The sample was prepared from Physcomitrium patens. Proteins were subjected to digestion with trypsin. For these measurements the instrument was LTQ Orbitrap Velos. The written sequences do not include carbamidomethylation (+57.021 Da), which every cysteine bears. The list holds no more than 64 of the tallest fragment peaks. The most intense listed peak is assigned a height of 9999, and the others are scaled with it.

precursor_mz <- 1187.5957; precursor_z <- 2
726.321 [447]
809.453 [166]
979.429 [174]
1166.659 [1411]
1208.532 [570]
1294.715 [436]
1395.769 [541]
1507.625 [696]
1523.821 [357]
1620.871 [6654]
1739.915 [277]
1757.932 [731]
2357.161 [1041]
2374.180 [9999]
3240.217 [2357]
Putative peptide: [Gln->pyro-Glu]-QTFEQHPQTQPFLTSALYVR [good]
Modified residues: cyclisation to pyroglutamate on the N-terminus | Chemical formula: C109H160N28O32 | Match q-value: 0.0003 | Taxon: Physcomitrium patens | Order not shown by the fragments: Q1-Q5, P11-L13, T14-R20
Labelled peaks:
809.453 → y7+
979.429 → b8+
1166.659 → y10+
1208.532 → b10+
1294.715 → y11+
1395.769 → y12+
1523.821 → y13+
1620.871 → y14+
1739.915 → y15-H2O+
1757.932 → y15+
2374.180 → p+